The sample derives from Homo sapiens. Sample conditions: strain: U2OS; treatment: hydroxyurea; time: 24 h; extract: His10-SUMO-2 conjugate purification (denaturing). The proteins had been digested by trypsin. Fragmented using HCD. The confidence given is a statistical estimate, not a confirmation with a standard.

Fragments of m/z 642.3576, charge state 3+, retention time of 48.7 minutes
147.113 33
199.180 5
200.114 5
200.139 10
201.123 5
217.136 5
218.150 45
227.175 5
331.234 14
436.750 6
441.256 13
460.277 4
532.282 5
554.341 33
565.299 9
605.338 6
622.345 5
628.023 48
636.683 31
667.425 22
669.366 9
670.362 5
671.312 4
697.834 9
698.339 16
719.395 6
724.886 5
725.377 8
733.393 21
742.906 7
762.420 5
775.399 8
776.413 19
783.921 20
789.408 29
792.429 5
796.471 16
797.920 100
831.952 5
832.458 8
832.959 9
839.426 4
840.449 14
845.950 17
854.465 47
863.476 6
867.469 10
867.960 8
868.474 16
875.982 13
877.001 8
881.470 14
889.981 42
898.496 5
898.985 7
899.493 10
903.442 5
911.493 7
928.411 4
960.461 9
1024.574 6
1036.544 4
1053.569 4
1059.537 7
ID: (+43.01)-RAAVLLEQERQQEIAK (confidence 0.99)
Mods: carbamylation on the N-terminus | Elemental formula: C81H141N27O27 | Calculated monoisotopic mass: 1924.0490 Da | Precursor mass error: +1.0 ppm | Explained intensity: 66% | Cleavages seen: 12 of 15 | Protein: Splicing factor 3B subunit 2 (SF3B2, Q13435) | Protein's organism: Homo sapiens | Precursor neutral mass: 1924.051 Da | Order taken from the database: A2-V4, Q8-E9
Explained peaks:
ion	m/z
y1+ +K	147.113
y2+ +A	218.150
y3+ +I	331.234
y4+ +E	460.277
y7++ +RQQ	436.750
y9++ +QE	565.299
y12++ +LLE	742.906
y15++ +AAV	863.476
b1+ +(+43.01)-R	200.114
b4+ +AAV	441.256
b5+ +L	554.341
b6+ +L	667.425
b7+ +E	796.471
b9+ +QE	1053.569
b10++ +R	605.338
b11++ +Q	669.366
b12++ +Q	733.393
b13++ +E	797.920
b14++ +I	854.465
b15++ +A	889.981
y2-H2O+	200.139
y2-NH3+	201.123
y13-NH3++	783.921
b9-NH3+	1036.544
b12-NH3++	724.886
b13-NH3++	789.408
b14-NH3++	845.950
b15-NH3++	881.470
parent-NH3+++	636.683
internal-LL-CO	199.180
internal-LL	227.175